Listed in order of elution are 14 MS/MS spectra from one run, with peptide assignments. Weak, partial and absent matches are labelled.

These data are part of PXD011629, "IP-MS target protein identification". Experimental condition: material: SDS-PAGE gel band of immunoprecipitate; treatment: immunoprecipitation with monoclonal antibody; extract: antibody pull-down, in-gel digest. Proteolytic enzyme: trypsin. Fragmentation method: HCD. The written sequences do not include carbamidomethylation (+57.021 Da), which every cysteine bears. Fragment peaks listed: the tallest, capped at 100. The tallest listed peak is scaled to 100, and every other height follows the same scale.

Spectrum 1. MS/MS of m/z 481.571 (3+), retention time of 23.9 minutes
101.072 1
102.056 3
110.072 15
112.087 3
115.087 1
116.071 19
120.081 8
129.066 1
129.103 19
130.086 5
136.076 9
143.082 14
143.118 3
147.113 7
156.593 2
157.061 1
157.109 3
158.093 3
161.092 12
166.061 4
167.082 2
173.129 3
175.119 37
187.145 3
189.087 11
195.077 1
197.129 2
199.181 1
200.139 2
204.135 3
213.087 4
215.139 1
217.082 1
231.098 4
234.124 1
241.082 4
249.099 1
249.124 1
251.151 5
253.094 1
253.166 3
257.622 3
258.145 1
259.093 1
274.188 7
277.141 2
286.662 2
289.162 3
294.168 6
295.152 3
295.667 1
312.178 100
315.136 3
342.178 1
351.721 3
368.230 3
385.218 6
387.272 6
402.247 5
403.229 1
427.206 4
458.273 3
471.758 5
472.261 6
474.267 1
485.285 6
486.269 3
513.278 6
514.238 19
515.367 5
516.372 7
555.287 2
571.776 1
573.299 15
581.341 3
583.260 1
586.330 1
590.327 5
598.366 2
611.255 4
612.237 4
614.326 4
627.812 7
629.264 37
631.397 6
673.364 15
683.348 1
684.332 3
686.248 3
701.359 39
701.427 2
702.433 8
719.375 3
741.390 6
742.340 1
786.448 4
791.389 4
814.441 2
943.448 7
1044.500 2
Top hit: STLRDQIN[+0.9840]SDHR
Estimated confidence: 99%
Organism: Homo sapiens | Neutral mass: 1441.691 Da
Labelled peaks: 175.119 y1, 312.178 y2, 156.593 y2 2+, 427.206 y3, 514.238 y4, 257.622 y4 2+, 629.264 y5, 315.136 y5 2+, 627.812 y10 2+, 189.087 b2, 458.273 b4, 573.299 b5, 701.359 b6, 814.441 b7, 157.109 y1-H2O, 158.093 y1-NH3, 294.168 y2-H2O, 295.152 y2-NH3, 611.255 y5-H2O, 612.237 y5-NH3, 555.287 b5-H2O, 683.348 b6-H2O, 684.332 b6-NH3, 342.178 b6-H2O 2+, 161.092 a2, 673.364 a6, 786.448 a7, 187.145 int TL-CO, 197.129 int TL-H2O, 215.139 int TL, 253.094 int DH, 385.218 int LRD, 486.269 int TLRD, 513.278 int LRDQ, 101.072 imm Q, 110.072 imm H, 112.087 imm R-NH3

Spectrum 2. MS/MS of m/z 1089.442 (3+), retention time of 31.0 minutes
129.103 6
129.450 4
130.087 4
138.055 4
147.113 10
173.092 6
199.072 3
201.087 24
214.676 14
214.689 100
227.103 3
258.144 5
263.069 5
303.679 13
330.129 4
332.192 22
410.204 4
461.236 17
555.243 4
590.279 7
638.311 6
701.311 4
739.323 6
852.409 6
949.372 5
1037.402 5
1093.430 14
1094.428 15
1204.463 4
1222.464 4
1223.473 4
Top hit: AEEPPSQLDQDTQVQDM[+15.9949]DEGSDDEEEGQK picked at isotope +1
Estimated confidence: 90%
Organism: Homo sapiens | Neutral mass: 3265.304 Da (M+1 peak)
Labelled peaks: 147.113 y1, 332.192 y3, 461.236 y4, 590.279 y5, 949.372 y8, 1093.430 y10, 1222.464 y11, 201.087 b2, 330.129 b3, 739.323 b7, 852.409 b8, 129.103 y1-H2O, 130.087 y1-NH3, 258.144 y2-NH3, 701.311 y6-H2O, 1204.463 y11-H2O, 173.092 a2, 227.103 int EP, 263.069 int DM[+15.9949], 410.204 int PPSQ, 638.311 int PPSQLD, 1094.428 y10 iso1, 1223.473 y11 iso1

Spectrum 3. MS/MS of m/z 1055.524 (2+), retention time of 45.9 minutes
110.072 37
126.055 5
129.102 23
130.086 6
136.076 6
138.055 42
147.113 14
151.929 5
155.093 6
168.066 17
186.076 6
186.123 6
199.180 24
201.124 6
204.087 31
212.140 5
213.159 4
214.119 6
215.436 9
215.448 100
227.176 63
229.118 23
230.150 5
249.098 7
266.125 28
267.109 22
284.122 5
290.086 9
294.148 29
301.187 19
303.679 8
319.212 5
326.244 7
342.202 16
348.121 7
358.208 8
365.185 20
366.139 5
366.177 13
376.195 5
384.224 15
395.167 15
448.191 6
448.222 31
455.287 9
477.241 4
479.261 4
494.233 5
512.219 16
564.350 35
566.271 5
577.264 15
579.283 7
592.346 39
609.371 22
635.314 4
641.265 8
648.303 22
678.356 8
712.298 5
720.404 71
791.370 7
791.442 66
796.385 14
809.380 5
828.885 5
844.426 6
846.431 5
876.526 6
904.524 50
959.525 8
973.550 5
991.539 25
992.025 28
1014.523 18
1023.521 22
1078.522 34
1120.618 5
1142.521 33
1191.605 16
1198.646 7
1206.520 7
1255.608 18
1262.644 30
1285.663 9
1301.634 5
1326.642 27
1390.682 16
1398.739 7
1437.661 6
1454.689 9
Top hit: LLVEHQAISFM[+15.9949]LAEM[+31.9898]AMK
Estimated confidence: 45%
Runners-up: LLVEHQAISFM[+15.9949]LAEMAM[+31.9898]K (prob. 45%)
The peaks do not settle the modification site.
Organism: Homo sapiens | Neutral mass: 2109.033 Da
Labelled peaks for the first candidate: 147.113 y1, 512.219 y4, 641.265 y5, 712.298 y6, 1206.520 y10, 227.176 b2, 326.244 b3, 455.287 b4, 592.346 b5, 720.404 b6, 791.442 b7, 904.524 b8, 1285.663 b11, 1398.739 b12, 129.102 y1-H2O, 130.086 y1-NH3, 1142.521 y10-CH4SO, 1255.608 y11-CH4SO, 1326.642 y12-CH4SO, 973.550 b9-H2O, 1120.618 b10-H2O, 199.180 a2, 564.350 a5, 876.526 a8, 1023.521 prec-CH4SO 2+, 342.202 int LVE, 366.177 int VEH, 395.167 int EHQ, 479.261 int LVEH, 494.233 int VEHQ, 110.072 imm H

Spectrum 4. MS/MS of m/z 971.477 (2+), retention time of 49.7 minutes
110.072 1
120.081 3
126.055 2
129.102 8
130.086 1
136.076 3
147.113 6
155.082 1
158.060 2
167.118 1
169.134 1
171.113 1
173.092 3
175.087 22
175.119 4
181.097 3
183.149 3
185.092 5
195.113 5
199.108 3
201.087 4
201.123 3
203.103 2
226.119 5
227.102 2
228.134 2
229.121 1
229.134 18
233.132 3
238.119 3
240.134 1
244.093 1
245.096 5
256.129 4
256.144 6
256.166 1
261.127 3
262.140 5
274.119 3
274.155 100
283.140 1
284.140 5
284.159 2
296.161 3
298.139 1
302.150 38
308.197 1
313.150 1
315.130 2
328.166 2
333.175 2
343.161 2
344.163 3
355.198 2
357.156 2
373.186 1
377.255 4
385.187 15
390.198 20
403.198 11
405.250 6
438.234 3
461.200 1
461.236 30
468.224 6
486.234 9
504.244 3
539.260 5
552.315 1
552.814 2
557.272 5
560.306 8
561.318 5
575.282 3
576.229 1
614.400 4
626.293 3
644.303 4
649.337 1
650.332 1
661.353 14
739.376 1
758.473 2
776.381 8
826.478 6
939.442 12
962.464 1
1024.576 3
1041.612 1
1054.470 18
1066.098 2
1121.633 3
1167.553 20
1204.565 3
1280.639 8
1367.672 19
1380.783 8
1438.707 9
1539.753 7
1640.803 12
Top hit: W[+15.9949]VTTASLLDYDTVAGADK
Estimated confidence: 75%
Runners-up: something unlisted (prob. 25%)
Neutral mass: 1940.939 Da
Labelled peaks: 147.113 y1, 262.140 y2, 333.175 y3, 390.198 y4, 461.236 y5, 560.306 y6, 661.353 y7, 776.381 y8, 939.442 y9, 1054.470 y10, 1167.553 y11, 1280.639 y12, 1367.672 y13, 1438.707 y14, 1539.753 y15, 1640.803 y16, 302.150 b2, 403.198 b3, 504.244 b4, 575.282 b5, 129.102 y1-H2O, 130.086 y1-NH3, 284.140 b2-H2O, 385.187 b3-H2O, 486.234 b4-H2O, 557.272 b5-H2O, 644.303 b6-H2O, 175.087 a1, 274.155 a2, 962.464 prec-H2O 2+, 155.082 int TA-H2O, 171.113 int VA, 173.092 int TA, 185.092 int TT-H2O, 201.123 int VT, 203.103 int TT, 228.134 int VAG, 229.121 int LD, 244.093 int GAD, 315.130 int AGAD, 136.076 imm Y

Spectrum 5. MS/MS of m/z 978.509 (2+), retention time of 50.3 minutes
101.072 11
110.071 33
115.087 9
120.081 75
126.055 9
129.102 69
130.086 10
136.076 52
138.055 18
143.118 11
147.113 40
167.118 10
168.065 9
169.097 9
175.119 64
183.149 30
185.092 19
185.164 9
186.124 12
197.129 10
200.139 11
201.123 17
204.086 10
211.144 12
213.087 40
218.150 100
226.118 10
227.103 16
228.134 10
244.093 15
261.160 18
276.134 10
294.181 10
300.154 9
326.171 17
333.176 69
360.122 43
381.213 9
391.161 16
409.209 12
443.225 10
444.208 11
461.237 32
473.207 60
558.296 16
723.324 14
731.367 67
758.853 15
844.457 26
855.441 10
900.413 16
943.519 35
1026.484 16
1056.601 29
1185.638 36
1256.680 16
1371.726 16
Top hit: LPDM[+15.9949]LNAEIVLGNVQN[+0.9840]AK
Estimated confidence: 99%
Organism: Homo sapiens | Neutral mass: 1955.003 Da
Labelled peaks: 147.113 y1, 218.150 y2, 333.176 y3, 461.237 y4, 731.367 y7, 844.457 y8, 943.519 y9, 1056.601 y10, 1185.638 y11, 1256.680 y12, 211.144 b2, 326.171 b3, 473.207 b4, 900.413 b8, 129.102 y1-H2O, 130.086 y1-NH3, 200.139 y2-H2O, 201.123 y2-NH3, 443.225 y4-H2O, 444.208 y4-NH3, 409.209 b4-CH4SO, 183.149 a2, 185.092 int PD-CO, 213.087 int PD, 228.134 int LN, 244.093 int QN[+0.9840], 360.122 int PDM[+15.9949], 101.072 imm Q

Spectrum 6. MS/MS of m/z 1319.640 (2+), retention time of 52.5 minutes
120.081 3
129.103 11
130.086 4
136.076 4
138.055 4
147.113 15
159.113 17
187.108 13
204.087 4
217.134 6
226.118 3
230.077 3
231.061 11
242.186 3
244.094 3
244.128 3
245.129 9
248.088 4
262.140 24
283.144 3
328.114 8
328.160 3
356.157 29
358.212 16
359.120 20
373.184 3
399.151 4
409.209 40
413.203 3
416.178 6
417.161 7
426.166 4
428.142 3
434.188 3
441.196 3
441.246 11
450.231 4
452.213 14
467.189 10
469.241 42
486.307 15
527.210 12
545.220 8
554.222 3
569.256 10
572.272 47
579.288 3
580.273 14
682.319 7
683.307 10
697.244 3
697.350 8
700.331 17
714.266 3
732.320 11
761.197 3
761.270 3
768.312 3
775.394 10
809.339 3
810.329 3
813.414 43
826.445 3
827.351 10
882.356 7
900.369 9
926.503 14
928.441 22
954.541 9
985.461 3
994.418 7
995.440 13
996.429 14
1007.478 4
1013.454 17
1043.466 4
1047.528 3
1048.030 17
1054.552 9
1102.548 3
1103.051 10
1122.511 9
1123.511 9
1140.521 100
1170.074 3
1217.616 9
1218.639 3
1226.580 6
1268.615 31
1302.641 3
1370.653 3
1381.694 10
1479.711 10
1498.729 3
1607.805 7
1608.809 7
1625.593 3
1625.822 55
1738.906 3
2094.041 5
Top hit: SVN[+0.9840]DQPSGNLPFLKPDDIQYFDK
Estimated confidence: 75%
Runners-up: SVNDQ[+0.9840]PSGNLPFLKPDDIQYFDK (prob. 20%)
The peaks do not settle the modification site.
Organism: Homo sapiens | Neutral mass: 2637.265 Da
Labelled peaks for the first candidate: 147.113 y1, 262.140 y2, 409.209 y3, 572.272 y4, 700.331 y5, 813.414 y6, 928.441 y7, 1043.466 y8, 1140.521 y9, 1268.615 y10, 1381.694 y11, 1625.822 y13, 1738.906 y14, 2094.041 y18, 1047.528 y18 2+, 1226.580 y21 2+, 187.108 b2, 417.161 b4, 545.220 b5, 900.369 b9, 1013.454 b10, 1370.653 b13, 129.103 y1-H2O, 130.086 y1-NH3, 244.128 y2-H2O, 682.319 y5-H2O, 683.307 y5-NH3, 1122.511 y9-H2O, 1607.805 y13-H2O, 1608.809 y13-NH3, 1102.548 y19-H2O 2+, 1103.051 y19-NH3 2+, 399.151 b4-H2O, 527.210 b5-H2O, 768.312 b8-H2O, 882.356 b9-H2O, 995.440 b10-H2O, 996.429 b10-NH3, 159.113 a2, 985.461 a10, 217.134 int PF-CO, 226.118 int QP, 231.061 int N[+0.9840]D, 242.186 int LK, 244.094 int DQ, 245.129 int PF, 328.114 int PDD, 356.157 int PSGN, 358.212 int LPF, 359.120 int N[+0.9840]DQ, 426.166 int YFD, 441.196 int PDDI, 469.241 int PSGNL, 486.307 int PFLK, 554.222 int QYFD, 569.256 int PDDIQ, 732.320 int PDDIQY, 120.081 imm F, 136.076 imm Y, 1123.511 y9-H2O iso1

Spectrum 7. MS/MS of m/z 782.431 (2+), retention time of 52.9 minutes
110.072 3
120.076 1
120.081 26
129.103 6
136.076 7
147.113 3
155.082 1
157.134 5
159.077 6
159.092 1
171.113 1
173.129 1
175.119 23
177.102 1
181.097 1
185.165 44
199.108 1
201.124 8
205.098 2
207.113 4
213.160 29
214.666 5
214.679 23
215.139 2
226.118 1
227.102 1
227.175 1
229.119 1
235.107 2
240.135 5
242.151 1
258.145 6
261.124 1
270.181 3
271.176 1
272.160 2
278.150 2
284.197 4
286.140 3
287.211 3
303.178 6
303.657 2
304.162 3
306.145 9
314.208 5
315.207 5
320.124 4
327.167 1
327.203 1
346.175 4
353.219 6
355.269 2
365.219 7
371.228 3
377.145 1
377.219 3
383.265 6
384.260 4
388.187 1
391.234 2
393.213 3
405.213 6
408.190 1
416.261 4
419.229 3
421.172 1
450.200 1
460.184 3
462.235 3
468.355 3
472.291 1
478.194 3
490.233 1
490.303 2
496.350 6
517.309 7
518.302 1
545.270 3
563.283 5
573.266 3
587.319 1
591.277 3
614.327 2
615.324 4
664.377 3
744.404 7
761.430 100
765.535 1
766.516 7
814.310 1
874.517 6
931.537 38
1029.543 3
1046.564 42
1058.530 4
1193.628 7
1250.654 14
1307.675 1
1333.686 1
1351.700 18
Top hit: IVTGFN[+0.9840]GIPFTIQR
Estimated confidence: 99%
Organism: Homo sapiens | Neutral mass: 1562.847 Da
Labelled peaks: 175.119 y1, 303.178 y2, 416.261 y3, 517.309 y4, 664.377 y5, 761.430 y6, 874.517 y7, 931.537 y8, 1046.564 y9, 1193.628 y10, 1250.654 y11, 1351.700 y12, 213.160 b2, 314.208 b3, 371.228 b4, 518.302 b5, 744.404 y6-NH3, 1333.686 y12-H2O, 353.219 b4-H2O, 1029.543 b10-H2O, 185.165 a2, 490.303 a5, 159.077 int TG, 171.113 int GI, 173.129 int VT-CO, 177.102 int GF-CO, 201.124 int VT, 205.098 int GF, 215.139 int TI, 240.135 int VTG-H2O, 242.151 int IQ, 258.145 int VTG, 286.140 int N[+0.9840]GI, 306.145 int TGF, 320.124 int GFN[+0.9840], 346.175 int PFT, 377.145 int GFN[+0.9840]G, 405.213 int VTGF, 421.172 int TGFN[+0.9840], 587.319 int PFTIQ, 120.081 imm F

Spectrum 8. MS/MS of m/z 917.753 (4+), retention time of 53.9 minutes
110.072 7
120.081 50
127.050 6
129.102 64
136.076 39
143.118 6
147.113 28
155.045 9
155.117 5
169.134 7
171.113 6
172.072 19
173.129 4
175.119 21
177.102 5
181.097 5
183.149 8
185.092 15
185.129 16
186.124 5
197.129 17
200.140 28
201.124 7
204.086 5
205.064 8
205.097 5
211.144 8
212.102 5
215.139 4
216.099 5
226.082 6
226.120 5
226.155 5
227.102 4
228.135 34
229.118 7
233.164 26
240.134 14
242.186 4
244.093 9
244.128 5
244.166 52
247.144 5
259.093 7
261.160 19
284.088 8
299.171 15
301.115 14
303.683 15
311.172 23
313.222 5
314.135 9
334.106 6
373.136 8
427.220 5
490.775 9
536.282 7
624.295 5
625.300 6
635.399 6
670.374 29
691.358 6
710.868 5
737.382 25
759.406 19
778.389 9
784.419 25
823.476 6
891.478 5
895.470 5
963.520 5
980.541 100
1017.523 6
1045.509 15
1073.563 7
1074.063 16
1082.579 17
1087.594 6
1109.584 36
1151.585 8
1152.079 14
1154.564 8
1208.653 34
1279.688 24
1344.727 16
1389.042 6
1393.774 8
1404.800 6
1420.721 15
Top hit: GNEEAQIFRPLKFNTTSVIKIAVEPVNPSELPK picked at isotope +2
Estimated confidence: 55%
Runners-up: GNEEAQIFRPLKFN[+0.9840]TTSVIKIAVEPVNPSELPK picked at isotope +1 (prob. 35%)
Either deamidation, or the instrument picked a heavier isotope.
Organism: Homo sapiens | Neutral mass: 3666.983 Da (M+2 peak)
Labelled peaks for the first candidate: 147.113 y1, 244.166 y2, 670.374 y6, 784.419 y7, 980.541 y9, 490.775 y9 2+, 1109.584 y10, 1208.653 y11, 1279.688 y12, 172.072 b2, 301.115 b3, 1045.509 b9, 1073.563 b19 2+, 129.102 y1-H2O, 226.155 y2-H2O, 963.520 y9-NH3, 155.045 b2-NH3, 284.088 b3-NH3, 311.172 int PVN, 313.222 int KIA, 314.135 int PSE, 373.136 int NEE, 427.220 int PSEL, 624.295 int PVNPSE, 120.081 imm F, 625.300 int PVNPSE iso1, 1074.063 b19 2+ iso1

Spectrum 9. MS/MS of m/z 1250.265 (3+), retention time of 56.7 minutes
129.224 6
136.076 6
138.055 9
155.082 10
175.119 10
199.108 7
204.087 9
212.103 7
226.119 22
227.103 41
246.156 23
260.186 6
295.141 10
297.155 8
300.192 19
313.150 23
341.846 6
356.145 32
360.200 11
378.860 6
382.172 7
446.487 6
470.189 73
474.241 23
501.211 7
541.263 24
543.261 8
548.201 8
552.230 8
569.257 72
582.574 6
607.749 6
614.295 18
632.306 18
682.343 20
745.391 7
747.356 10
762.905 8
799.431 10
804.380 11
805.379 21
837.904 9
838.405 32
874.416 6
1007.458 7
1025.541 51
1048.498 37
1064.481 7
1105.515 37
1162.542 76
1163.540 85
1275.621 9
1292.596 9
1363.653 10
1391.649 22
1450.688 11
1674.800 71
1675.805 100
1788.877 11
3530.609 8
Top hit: ASATGMIIM[+15.9949]DGVEVPEENVLPGASSLGGPFGCLNNAR picked at isotope +2
Estimated confidence: 85%
Runners-up: ASATGMIIM[+15.9949]DGVEVPEEN[+0.9840]VLPGASSLGGPFGCLNNAR picked at isotope +1 (prob. 10%)
Either deamidation, or the instrument picked a heavier isotope.
Organism: Homo sapiens | Neutral mass: 3747.773 Da (M+2 peak)
Labelled peaks for the first candidate: 175.119 y1, 246.156 y2, 360.200 y3, 474.241 y4, 747.356 y6, 804.380 y7, 1048.498 y9, 1105.515 y10, 1162.542 y11, 1275.621 y12, 1674.800 y17, 837.904 y17 2+, 632.306 b7, 745.391 b8, 1007.458 b10, 1064.481 b11, 1163.540 b12, 1292.596 b13, 1391.649 b14, 212.103 b3-H2O, 313.150 b4-H2O, 501.211 b6-H2O, 614.295 b7-H2O, 874.416 b9-H2O, 1363.653 a14, 155.082 int PG, 199.108 int PE-CO, 226.119 int PGA, 227.103 int PE, 356.145 int PEE, 470.189 int PEEN, 569.257 int PEENV, 682.343 int PEENVL, 805.379 y7 iso1, 838.405 y17 2+ iso1, 1675.805 y17 iso1

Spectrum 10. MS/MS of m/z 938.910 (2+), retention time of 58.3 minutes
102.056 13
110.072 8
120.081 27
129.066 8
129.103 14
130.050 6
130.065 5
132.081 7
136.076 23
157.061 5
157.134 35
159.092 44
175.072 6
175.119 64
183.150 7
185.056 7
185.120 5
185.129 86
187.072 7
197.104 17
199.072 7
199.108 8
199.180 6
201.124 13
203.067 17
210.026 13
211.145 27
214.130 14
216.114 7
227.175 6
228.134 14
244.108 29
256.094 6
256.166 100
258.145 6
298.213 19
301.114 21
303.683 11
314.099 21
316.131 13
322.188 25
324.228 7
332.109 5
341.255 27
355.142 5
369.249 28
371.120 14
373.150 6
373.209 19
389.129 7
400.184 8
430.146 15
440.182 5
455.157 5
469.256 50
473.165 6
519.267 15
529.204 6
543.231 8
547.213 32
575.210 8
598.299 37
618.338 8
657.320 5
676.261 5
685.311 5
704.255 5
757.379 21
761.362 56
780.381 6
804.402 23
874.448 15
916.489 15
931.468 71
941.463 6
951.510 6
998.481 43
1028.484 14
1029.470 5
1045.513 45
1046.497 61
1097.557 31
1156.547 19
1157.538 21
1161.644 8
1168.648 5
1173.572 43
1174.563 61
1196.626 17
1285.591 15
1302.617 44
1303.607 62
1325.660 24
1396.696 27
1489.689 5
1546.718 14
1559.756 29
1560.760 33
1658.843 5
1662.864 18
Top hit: N[+0.9840]SEGWEQNGLYEFFR
Estimated confidence: 99%
Neutral mass: 1875.805 Da
Labelled peaks: 175.119 y1, 322.188 y2, 469.256 y3, 598.299 y4, 761.362 y5, 874.448 y6, 931.468 y7, 1045.513 y8, 1173.572 y9, 1302.617 y10, 203.067 b2, 332.109 b3, 389.129 b4, 575.210 b5, 704.255 b6, 1028.484 y8-NH3, 1156.547 y9-NH3, 1285.591 y10-NH3, 185.056 b2-H2O, 314.099 b3-H2O, 371.120 b4-H2O, 175.072 a2, 547.213 a5, 676.261 a6, 355.142 int EGW-H2O, 373.150 int EGW, 440.182 int YEF, 102.056 imm E, 120.081 imm F, 136.076 imm Y, 159.092 imm W

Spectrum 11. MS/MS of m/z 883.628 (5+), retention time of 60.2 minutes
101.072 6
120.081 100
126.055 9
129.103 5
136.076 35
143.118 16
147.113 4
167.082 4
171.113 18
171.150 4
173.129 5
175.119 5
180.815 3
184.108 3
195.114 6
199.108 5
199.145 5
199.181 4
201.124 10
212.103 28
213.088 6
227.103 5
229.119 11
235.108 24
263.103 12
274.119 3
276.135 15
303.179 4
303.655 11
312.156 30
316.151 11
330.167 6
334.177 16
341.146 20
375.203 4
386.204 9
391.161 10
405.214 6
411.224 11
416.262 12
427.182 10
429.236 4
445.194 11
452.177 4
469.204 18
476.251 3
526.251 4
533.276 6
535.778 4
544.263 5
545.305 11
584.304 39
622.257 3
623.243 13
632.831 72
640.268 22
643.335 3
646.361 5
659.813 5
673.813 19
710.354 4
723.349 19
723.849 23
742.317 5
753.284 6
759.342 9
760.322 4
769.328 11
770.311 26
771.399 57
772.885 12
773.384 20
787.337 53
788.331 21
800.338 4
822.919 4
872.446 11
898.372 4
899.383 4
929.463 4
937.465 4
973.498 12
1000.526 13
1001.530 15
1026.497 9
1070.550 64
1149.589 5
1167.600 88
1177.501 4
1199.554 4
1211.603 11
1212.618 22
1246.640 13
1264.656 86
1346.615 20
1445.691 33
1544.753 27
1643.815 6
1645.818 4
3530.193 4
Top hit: VAYAQIDWHDFVVVETVDFQPNEQGNFPPPTTPEELGAR picked at isotope +1
Estimated confidence: 75%
Runners-up: VAYAQIDWHDFVVVETVDFQPN[+0.9840]EQGNFPPPTTPEELGAR (prob. 10%); VAYAQIDWHDFVVVETVDFQPNEQGN[+0.9840]FPPPTTPEELGAR (prob. 10%)
Either deamidation, or the instrument picked a heavier isotope.
Neutral mass: 4413.104 Da (M+1 peak)
Labelled peaks for the first candidate: 175.119 y1, 303.179 y3, 416.262 y4, 545.305 y5, 771.399 y7, 386.204 y7 2+, 872.446 y8, 973.498 y9, 1070.550 y10, 535.778 y10 2+, 1167.600 y11, 584.304 y11 2+, 1264.656 y12, 632.831 y12 2+, 171.113 b2, 334.177 b3, 405.214 b4, 533.276 b5, 646.361 b6, 1199.554 b10, 1346.615 b11, 673.813 b11 2+, 1445.691 b12, 723.349 b12 2+, 1544.753 b13, 772.885 b13 2+, 1643.815 b14, 937.465 b16 2+, 1149.589 y11-H2O, 1246.640 y12-H2O, 929.463 b8-H2O, 143.118 a2, 171.150 int VV-CO, 173.129 int TV-CO, 184.108 int PN-CO, 195.114 int PP, 199.108 int PT, 199.145 int VV, 201.124 int TV, 212.103 int PN, 227.103 int PE, 229.119 int ID, 235.108 int AY, 263.103 int DF, 276.135 int FQ, 312.156 int VET-H2O, 316.151 int TVD, 330.167 int VET, 341.146 int PNE, 391.161 int DFQ, 429.236 int VVET, 445.194 int ETVD, 469.204 int QPNE, 476.251 int YAQI, 526.251 int PTTPE, 640.268 int PNEQGN, 101.072 imm Q, 120.081 imm F, 136.076 imm Y, 723.849 b12 2+ iso1, 773.384 b13 2+ iso1

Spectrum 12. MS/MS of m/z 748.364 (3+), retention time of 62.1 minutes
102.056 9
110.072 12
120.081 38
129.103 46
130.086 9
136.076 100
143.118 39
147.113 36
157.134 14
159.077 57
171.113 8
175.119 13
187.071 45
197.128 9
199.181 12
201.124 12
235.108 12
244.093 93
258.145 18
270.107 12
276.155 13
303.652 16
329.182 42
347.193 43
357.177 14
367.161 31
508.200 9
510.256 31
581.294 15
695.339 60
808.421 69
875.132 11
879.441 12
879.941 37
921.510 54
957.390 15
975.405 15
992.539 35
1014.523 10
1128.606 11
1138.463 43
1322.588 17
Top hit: DAGIEPGPDTYLALLNAYAEK, carrying a sodium ion in place of a proton (+21.982 Da) at an undetermined site
Estimated confidence: 90%
Organism: Homo sapiens | Neutral mass: 2242.070 Da
Labelled peaks: 147.113 y1, 276.155 y2, 347.193 y3, 510.256 y4, 581.294 y5, 695.339 y6, 808.421 y7, 921.510 y8, 992.539 y9, 879.441 y16 2+, 187.071 b2, 244.093 b3, 357.177 b4, 975.405 b10, 1138.463 b11, 1322.588 b13, 129.103 y1-H2O, 130.086 y1-NH3, 258.145 y2-H2O, 329.182 y3-H2O, 957.390 b10-H2O, 159.077 a2, 143.118 int GI-CO, 171.113 int GI, 235.108 int AY, 102.056 imm E, 136.076 imm Y

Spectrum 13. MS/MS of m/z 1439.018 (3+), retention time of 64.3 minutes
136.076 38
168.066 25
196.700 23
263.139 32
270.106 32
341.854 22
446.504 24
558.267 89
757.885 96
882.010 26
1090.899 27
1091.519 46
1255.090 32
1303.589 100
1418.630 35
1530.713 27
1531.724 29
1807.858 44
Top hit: VYYNAGPKDEDQDYIVDHSIAIYLLN[+0.9840]PDGLFTDYYGR picked at isotope +1
Estimated confidence: 35%
Runners-up: VYYNAGPKDEDQDYIVDHSIAIYLLNPDGLFTDYYGR picked at isotope +2 (prob. 20%); something unlisted (prob. 45%)
Either deamidation, or the instrument picked a heavier isotope.
Neutral mass: 4314.032 Da (M+1 peak)
Labelled peaks for the first candidate: 558.267 y4, 1091.519 y9, 1303.589 y11, 1418.630 y12, 1531.724 y13, 1807.858 y15, 263.139 b2, 136.076 imm Y

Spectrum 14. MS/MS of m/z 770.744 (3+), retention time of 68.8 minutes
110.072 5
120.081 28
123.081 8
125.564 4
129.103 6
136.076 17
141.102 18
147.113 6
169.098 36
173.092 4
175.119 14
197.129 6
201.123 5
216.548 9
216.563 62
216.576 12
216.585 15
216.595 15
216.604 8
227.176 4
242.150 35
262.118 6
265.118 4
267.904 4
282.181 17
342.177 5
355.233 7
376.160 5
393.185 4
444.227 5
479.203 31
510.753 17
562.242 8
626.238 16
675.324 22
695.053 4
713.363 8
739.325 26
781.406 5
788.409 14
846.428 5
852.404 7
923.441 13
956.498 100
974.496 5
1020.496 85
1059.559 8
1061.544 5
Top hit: GALLFNNIFSIVPAILM[+15.9949]GCSR picked at isotope +1
Estimated confidence: 90%
Organism: Homo sapiens | Neutral mass: 2309.210 Da (M+1 peak)
Labelled peaks: 175.119 y1, 479.203 y4, 626.238 y5, 739.325 y6, 852.404 y7, 923.441 y8, 1020.496 y9, 510.753 y9 2+, 242.150 b3, 355.233 b4, 562.242 y5-CH4SO, 675.324 y6-CH4SO, 788.409 y7-CH4SO, 956.498 y9-CH4SO, 781.406 y14-H2O 2+, 713.363 b7-NH3, 1059.559 b10-H2O, 282.181 int PAI, 342.177 int NNI, 376.160 int FNN, 120.081 imm F